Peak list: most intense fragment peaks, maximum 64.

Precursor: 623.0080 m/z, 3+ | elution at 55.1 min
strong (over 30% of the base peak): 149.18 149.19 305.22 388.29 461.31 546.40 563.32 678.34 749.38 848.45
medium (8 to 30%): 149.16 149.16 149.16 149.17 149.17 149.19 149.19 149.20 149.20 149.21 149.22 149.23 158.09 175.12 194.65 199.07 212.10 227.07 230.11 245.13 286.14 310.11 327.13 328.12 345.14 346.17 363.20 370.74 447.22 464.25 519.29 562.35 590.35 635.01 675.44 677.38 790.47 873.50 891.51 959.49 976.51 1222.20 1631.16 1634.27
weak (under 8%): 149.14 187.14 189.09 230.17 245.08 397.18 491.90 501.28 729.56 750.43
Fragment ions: 175.12 -> y1, 363.20 -> y3, 464.25 -> y4, 563.32 -> y5, 678.34 -> y6, 749.38 -> y7, 848.45 -> y8, 976.51 -> y9, 546.40 -> b2, 675.44 -> b3, 790.47 -> b4, 891.51 -> b5, 158.09 -> y1-NH3, 245.13 -> y2-NH3, 346.17 -> y3-NH3, 447.22 -> y4-NH3, 959.49 -> y9-NH3, 873.50 -> b5-H2O, 501.28 -> b6-H2O++, 189.09 -> int(TS), 212.10 -> int(TQ-H2O), 227.07 -> int(ED-H2O), 230.11 -> int(TQ), 245.08 -> int(ED), 286.14 -> int(VAD), 327.13 -> int(DTQ-H2O), 345.14 -> int(DTQ), 562.35 -> int(K(tmtpro)E), 677.38 -> int(K(tmtpro)ED), 305.22 -> intact tag
Top hit: LK(tmtpro)EDTQVADVTTSR
Assignment confidence: firm, 99%
Explained intensity: 57% | Bonds covered: 11 of 13 | Source protein: Fatty acid synthase (Fasn, P19096) | Protein positions: 1070-1083 | Protein's organism: Mus musculus | Order taken from the database: L1-K2, T12-S13

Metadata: The specimen is from Mus musculus. The sample: strain: Ts65Dn x B6C3F1 offspring; material: cerebral cortex synaptic fraction; extract: Triton-insoluble synaptic fraction. The enzyme used for digestion was trypsin. Instrument = Orbitrap Fusion.